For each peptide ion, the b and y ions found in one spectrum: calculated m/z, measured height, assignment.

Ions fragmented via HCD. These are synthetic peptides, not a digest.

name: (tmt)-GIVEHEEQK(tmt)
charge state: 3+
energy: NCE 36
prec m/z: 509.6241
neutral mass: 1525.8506
|| Peak m/z || relative abundance || Annotation ||
|| 376.276 || 290 || y1+ ||
|| 383.226 || 420 || b5++ ||
|| 400.276 || 130 || b2+ ||
|| 447.748 || 240 || b6++ ||
|| 450.243 || 100 || y5++ ||
|| 499.344 || 300 || b3+ ||
|| 504.334 || 230 || y2+ ||
|| 512.269 || 140 || b7++ ||
|| 576.298 || 20 || b8++ ||
|| 628.387 || 999 || b4+ ||
|| 633.377 || 380 || y3+ ||
|| 762.419 || 310 || y4+ ||
|| 765.446 || 40 || b5+ ||
|| 899.478 || 40 || y5+ ||

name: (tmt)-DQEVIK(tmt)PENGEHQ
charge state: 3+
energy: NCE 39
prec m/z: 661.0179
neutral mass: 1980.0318
|| Peak m/z || relative abundance || Annotation ||
|| 147.076 || 470 || y1+ ||
|| 284.135 || 729 || y2+ ||
|| 345.197 || 500 || b1+ ||
|| 413.178 || 30 || y3+ ||
|| 470.199 || 50 || y4+ ||
|| 473.256 || 210 || b2+ ||
|| 584.242 || 40 || y5+ ||
|| 586.358 || 999 || b6++ ||
|| 602.298 || 559 || b3+ ||
|| 634.884 || 20 || b7++ ||
|| 699.406 || 160 || b8++ ||
|| 701.367 || 410 || b4+ ||
|| 756.427 || 180 || b9++ ||
|| 784.938 || 240 || b10++ ||
|| 810.338 || 90 || y7+ ||
|| 814.451 || 250 || b5+ ||
|| 849.459 || 340 || b11++ ||
|| 917.989 || 10 || b12++ ||
|| 1167.596 || 10 || y8+ ||
|| 1171.709 || 30 || b6+ ||

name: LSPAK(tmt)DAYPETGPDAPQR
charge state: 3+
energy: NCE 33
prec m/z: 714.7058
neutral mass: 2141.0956
|| Peak m/z || relative abundance || Annotation ||
|| 175.119 || 60 || y1+ ||
|| 201.123 || 90 || b2+ ||
|| 303.178 || 10 || y2+ ||
|| 342.177 || 80 || y6++ ||
|| 363.739 || 10 || b5++ ||
|| 369.213 || 10 || b4+ ||
|| 370.688 || 10 || y7++ ||
|| 400.230 || 230 || y3+ ||
|| 421.212 || 10 || y8++ ||
|| 456.771 || 90 || b7++ ||
|| 471.267 || 579 || y4+ ||
|| 534.259 || 519 || y10++ ||
|| 538.303 || 130 || b8++ ||
|| 586.294 || 40 || y5+ ||
|| 615.791 || 80 || y11++ ||
|| 651.351 || 10 || b10++ ||
|| 683.347 || 230 || y6+ ||
|| 726.471 || 30 || b5+ ||
|| 740.369 || 330 || y7+ ||
|| 841.416 || 420 || y8+ ||
|| 887.452 || 50 || y14++ ||
|| 912.535 || 190 || b7+ ||
|| 922.971 || 30 || y15++ ||
|| 970.459 || 140 || y9+ ||
|| 971.497 || 200 || y16++ ||
|| 1015.013 || 20 || y17++ ||
|| 1067.512 || 999 || y10+ ||
|| 1075.599 || 270 || b8+ ||
|| 1230.575 || 80 || y11+ ||
|| 1301.612 || 20 || y12+ ||

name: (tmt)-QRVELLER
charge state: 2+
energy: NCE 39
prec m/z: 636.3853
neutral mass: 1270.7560
|| Peak m/z || relative abundance || Annotation ||
|| 175.119 || 999 || y1+ ||
|| 304.162 || 70 || y2+ ||
|| 358.229 || 190 || b1+ ||
|| 371.724 || 270 || b4++ ||
|| 417.246 || 40 || y3+ ||
|| 428.266 || 50 || b5++ ||
|| 457.775 || 10 || y7++ ||
|| 484.808 || 60 || b6++ ||
|| 514.330 || 80 || b2+ ||
|| 530.330 || 170 || y4+ ||
|| 549.329 || 40 || b7++ ||
|| 613.398 || 20 || b3+ ||
|| 659.372 || 60 || y5+ ||
|| 742.441 || 150 || b4+ ||
|| 758.441 || 100 || y6+ ||
|| 855.525 || 90 || b5+ ||
|| 914.542 || 20 || y7+ ||
|| 968.609 || 40 || b6+ ||

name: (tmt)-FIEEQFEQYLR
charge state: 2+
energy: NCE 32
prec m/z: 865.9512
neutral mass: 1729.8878
|| Peak m/z || relative abundance || Annotation ||
|| 175.119 || 689 || y1+ ||
|| 288.203 || 90 || y2+ ||
|| 377.239 || 999 || b1+ ||
|| 451.266 || 110 || y3+ ||
|| 490.323 || 490 || b2+ ||
|| 579.325 || 619 || y4+ ||
|| 619.365 || 539 || b3+ ||
|| 708.367 || 110 || y5+ ||
|| 748.408 || 480 || b4+ ||
|| 855.436 || 200 || y6+ ||
|| 876.466 || 729 || b5+ ||
|| 983.495 || 410 || y7+ ||
|| 1023.535 || 360 || b6+ ||
|| 1112.537 || 529 || y8+ ||
|| 1152.578 || 629 || b7+ ||
|| 1241.580 || 739 || y9+ ||
|| 1280.636 || 430 || b8+ ||
|| 1354.664 || 809 || y10+ ||
|| 1443.699 || 210 || b9+ ||
|| 1556.783 || 290 || b10+ ||

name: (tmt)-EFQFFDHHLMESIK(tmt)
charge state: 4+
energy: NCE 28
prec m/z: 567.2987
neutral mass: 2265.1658
|| Peak m/z || relative abundance || Annotation ||
|| 245.184 || 60 || y2++ ||
|| 288.700 || 20 || y3++ ||
|| 359.213 || 40 || b1+ ||
|| 376.276 || 999 || y1+ ||
|| 439.879 || 20 || b8+++ ||
|| 477.573 || 70 || b9+++ ||
|| 489.360 || 230 || y2+ ||
|| 506.281 || 100 || b2+ ||
|| 521.253 || 40 || b10+++ ||
|| 543.813 || 30 || y7++ ||
|| 564.268 || 180 || b11+++ ||
|| 576.392 || 330 || y3+ ||
|| 590.785 || 50 || b7++ ||
|| 593.278 || 140 || b12+++ ||
|| 612.342 || 50 || y8++ ||
|| 634.340 || 200 || b3+ ||
|| 659.314 || 330 || b8++ ||
|| 669.856 || 60 || y9++ ||
|| 705.434 || 160 || y4+ ||
|| 715.856 || 240 || b9++ ||
|| 743.390 || 80 || y10++ ||
|| 781.377 || 140 || b10++ ||
|| 816.924 || 60 || y11++ ||
|| 836.475 || 40 || y5+ ||
|| 845.898 || 80 || b11++ ||
|| 889.414 || 70 || b12++ ||
|| 949.559 || 20 || y6+ ||
|| 1043.504 || 30 || b6+ ||
|| 1180.562 || 30 || b7+ ||

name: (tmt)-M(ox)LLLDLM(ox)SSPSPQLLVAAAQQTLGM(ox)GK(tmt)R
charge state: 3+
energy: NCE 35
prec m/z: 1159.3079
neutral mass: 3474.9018
|| Peak m/z || relative abundance || Annotation ||
|| 175.119 || 354 || y1+ ||
|| 295.203 || 32 || y3++ ||
|| 377.206 || 387 || b1+ ||
|| 397.231 || 64 || y5++ ||
|| 453.773 || 64 || y6++ ||
|| 490.290 || 290 || b2+ ||
|| 532.377 || 32 || y2+ ||
|| 568.326 || 32 || y8++ ||
|| 589.398 || 129 || y3+ ||
|| 603.374 || 580 || b3+ ||
|| 632.356 || 64 || y9++ ||
|| 667.874 || 97 || y10++ ||
|| 703.393 || 129 || y11++ ||
|| 716.458 || 451 || b4+ ||
|| 736.434 || 64 || y4+ ||
|| 738.911 || 193 || y12++ ||
|| 788.446 || 193 || y13++ ||
|| 793.455 || 193 || y5+ ||
|| 831.485 || 999 || b5+ ||
|| 844.988 || 161 || y14++ ||
|| 901.530 || 97 || y15++ ||
|| 906.539 || 129 || y6+ ||
|| 944.569 || 612 || b6+ ||
|| 1007.587 || 226 || y7+ ||
|| 1014.085 || 580 || y17++ ||
|| 1057.601 || 64 || y18++ ||
|| 1091.604 || 354 || b7+ ||
|| 1106.128 || 612 || y19++ ||
|| 1135.646 || 161 || y8+ ||
|| 1149.644 || 258 || y20++ ||
|| 1178.636 || 226 || b8+ ||
|| 1193.160 || 226 || y21++ ||
|| 1263.704 || 226 || y9+ ||
|| 1265.668 || 612 || b9+ ||
|| 1266.677 || 226 || y22++ ||
|| 1323.219 || 129 || y23++ ||
|| 1334.741 || 387 || y10+ ||
|| 1380.733 || 64 || y24++ ||
|| 1405.778 || 483 || y11+ ||
|| 1437.275 || 64 || y25++ ||
|| 1449.753 || 290 || b11+ ||
|| 1476.815 || 483 || y12+ ||
|| 1575.884 || 226 || y13+ ||
|| 1688.968 || 161 || y14+ ||
|| 1802.052 || 64 || y15+ ||

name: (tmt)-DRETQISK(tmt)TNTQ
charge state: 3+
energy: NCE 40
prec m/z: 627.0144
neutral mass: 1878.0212
|| Peak m/z || relative abundance || Annotation ||
|| 147.076 || 832 || y1+ ||
|| 248.124 || 915 || y2+ ||
|| 251.153 || 416 || b2++ ||
|| 315.674 || 250 || b3++ ||
|| 345.197 || 832 || b1+ ||
|| 366.198 || 250 || b4++ ||
|| 430.227 || 999 || b5++ ||
|| 486.769 || 333 || b6++ ||
|| 530.285 || 416 || b7++ ||
|| 630.341 || 250 || b3+ ||
|| 708.914 || 250 || b8++ ||
|| 731.389 || 500 || b4+ ||
|| 759.438 || 416 || b9++ ||
|| 767.923 || 500 || y11++ ||
|| 816.459 || 666 || b10++ ||
|| 820.473 || 333 || y5+ ||
|| 859.447 || 333 || b5+ ||
|| 907.505 || 749 || y6+ ||
|| 1020.589 || 166 || y7+ ||
|| 1059.563 || 333 || b7+ ||

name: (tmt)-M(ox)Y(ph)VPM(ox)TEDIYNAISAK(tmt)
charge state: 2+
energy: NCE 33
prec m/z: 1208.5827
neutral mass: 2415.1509
|| Peak m/z || relative abundance || Annotation ||
|| 376.276 || 639 || y1+ ||
|| 377.206 || 200 || b1+ ||
|| 447.313 || 320 || y2+ ||
|| 534.345 || 999 || y3+ ||
|| 620.235 || 230 || b2+ ||
|| 647.429 || 310 || y4+ ||
|| 718.466 || 240 || y5+ ||
|| 719.304 || 839 || b3+ ||
|| 832.509 || 320 || y6+ ||
|| 849.435 || 20 || y13++ ||
|| 963.392 || 50 || b5+ ||
|| 995.572 || 230 || y7+ ||
|| 1108.656 || 310 || y8+ ||
|| 1223.683 || 120 || y9+ ||
|| 1308.509 || 70 || b8+ ||
|| 1352.726 || 120 || y10+ ||
|| 1421.593 || 40 || b9+ ||
|| 1453.774 || 90 || y11+ ||
|| 1697.862 || 170 || y13+ ||

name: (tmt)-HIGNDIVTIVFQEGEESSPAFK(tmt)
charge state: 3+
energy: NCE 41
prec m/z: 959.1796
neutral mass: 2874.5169
|| Peak m/z || relative abundance || Annotation ||
|| 326.192 || 30 || b4++ ||
|| 346.221 || 10 || y4++ ||
|| 367.229 || 220 || b1+ ||
|| 376.276 || 330 || y1+ ||
|| 383.706 || 999 || b5++ ||
|| 440.248 || 390 || b6++ ||
|| 480.313 || 130 || b2+ ||
|| 489.782 || 140 || b7++ ||
|| 523.344 || 210 || y2+ ||
|| 537.335 || 40 || b3+ ||
|| 540.306 || 110 || b8++ ||
|| 594.381 || 70 || y3+ ||
|| 651.378 || 40 || b4+ ||
|| 691.434 || 370 || y4+ ||
|| 766.405 || 380 || b5+ ||
|| 778.466 || 100 || y5+ ||
|| 865.498 || 70 || y6+ ||
|| 879.489 || 150 || b6+ ||
|| 978.557 || 110 || b7+ ||
|| 994.541 || 40 || y7+ ||
|| 1079.605 || 60 || b8+ ||
|| 1123.583 || 10 || y8+ ||
|| 1180.605 || 40 || y9+ ||
|| 1192.689 || 30 || b9+ ||
|| 1291.757 || 30 || b10+ ||
|| 1309.647 || 20 || y10+ ||

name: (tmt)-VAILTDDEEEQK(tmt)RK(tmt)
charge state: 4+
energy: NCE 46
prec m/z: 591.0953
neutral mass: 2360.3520
|| Peak m/z || relative abundance || Annotation ||
|| 266.692 || 10 || y2++ ||
|| 329.239 || 450 || b1+ ||
|| 339.903 || 30 || y4+++ ||
|| 376.276 || 180 || y1+ ||
|| 382.917 || 30 || y5+++ ||
|| 400.276 || 999 || b2+ ||
|| 425.931 || 30 || y6+++ ||
|| 445.321 || 10 || y3++ ||
|| 468.945 || 40 || y7+++ ||
|| 507.288 || 20 || y8+++ ||
|| 509.350 || 30 || y4++ ||
|| 513.360 || 589 || b3+ ||
|| 532.377 || 20 || y2+ ||
|| 573.872 || 30 || y5++ ||
|| 579.312 || 10 || y10+++ ||
|| 626.444 || 150 || b4+ ||
|| 638.393 || 20 || y6++ ||
|| 702.914 || 50 || y7++ ||
|| 727.492 || 20 || b5+ ||
|| 760.428 || 50 || y8++ ||
|| 817.941 || 30 || y9++ ||
|| 842.518 || 40 || b6+ ||
|| 868.465 || 50 || y10++ ||
|| 925.007 || 30 || y11++ ||
|| 957.545 || 40 || b7+ ||
|| 1017.068 || 10 || y13++ ||
|| 1086.588 || 10 || b8+ ||

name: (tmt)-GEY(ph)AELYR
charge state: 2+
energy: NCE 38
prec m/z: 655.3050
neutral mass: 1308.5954
|| Peak m/z || relative abundance || Annotation ||
|| 175.119 || 999 || y1+ ||
|| 287.192 || 120 || b1+ ||
|| 338.182 || 210 || y2+ ||
|| 416.234 || 190 || b2+ ||
|| 451.266 || 310 || y3+ ||
|| 580.309 || 50 || y4+ ||
|| 651.346 || 50 || y5+ ||
|| 659.264 || 150 || b3+ ||
|| 730.301 || 190 || b4+ ||
|| 859.344 || 539 || b5+ ||
|| 894.376 || 50 || y6+ ||
|| 972.428 || 230 || b6+ ||
|| 1023.418 || 20 || y7+ ||
|| 1135.491 || 140 || b7+ ||